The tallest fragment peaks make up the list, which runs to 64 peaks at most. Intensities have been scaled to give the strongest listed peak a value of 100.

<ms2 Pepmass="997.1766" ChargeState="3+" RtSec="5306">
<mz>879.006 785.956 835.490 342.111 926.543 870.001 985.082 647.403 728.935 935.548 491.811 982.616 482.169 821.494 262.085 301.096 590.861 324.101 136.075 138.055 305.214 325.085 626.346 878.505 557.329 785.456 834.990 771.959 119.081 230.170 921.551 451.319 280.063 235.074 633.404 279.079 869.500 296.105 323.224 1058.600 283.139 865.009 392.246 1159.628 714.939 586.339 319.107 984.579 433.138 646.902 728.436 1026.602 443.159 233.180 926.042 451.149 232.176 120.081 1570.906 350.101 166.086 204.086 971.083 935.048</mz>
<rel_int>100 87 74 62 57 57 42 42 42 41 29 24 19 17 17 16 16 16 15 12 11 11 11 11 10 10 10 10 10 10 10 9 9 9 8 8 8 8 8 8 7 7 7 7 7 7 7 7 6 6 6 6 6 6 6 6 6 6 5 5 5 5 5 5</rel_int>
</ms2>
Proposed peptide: (tmtpro)-STGK(tmtpro)PTLYNVSLVM(ox)SDTAGTC(cam)Y [almost certain, 99%]
PTMs: a TMTpro tag on the N-terminus, a TMTpro tag on K4, oxidation on M14 and carbamidomethylation on C21
Monoisotopic mass: 2988.5070 Da
Mass error: +0.3 ppm
Backbone bonds with an ion: 14 of 21
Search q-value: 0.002
Protein's organism: Homo sapiens
Ions assigned: y2 342.111; y3 443.159; b1 392.246; b4 982.616; b4++ 491.811; b6++ 590.861; b7++ 647.403; b8++ 728.935; b9 1570.906; b9++ 785.956; b10++ 835.490; b11++ 879.006; b12++ 935.548; b13++ 985.082; b14++ 1058.600; b16++ 1159.628; y2-H2O 324.101; y4-H2O 482.169; b11-H2O++ 870.001; b12-H2O++ 926.543; int(M(ox)S) 235.074; int(TC(cam)) 262.085; int(GTC(cam)-H2O) 301.096; int(GTC(cam)) 319.107; int(M(ox)SD) 350.101; int(M(ox)SDT) 451.149; immonium Y 136.075; cleaved tag 305.214

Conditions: Sample from Homo sapiens. Enzymatic digestion was performed using trypsin. These are HCD spectra acquired on Orbitrap Exploris 480.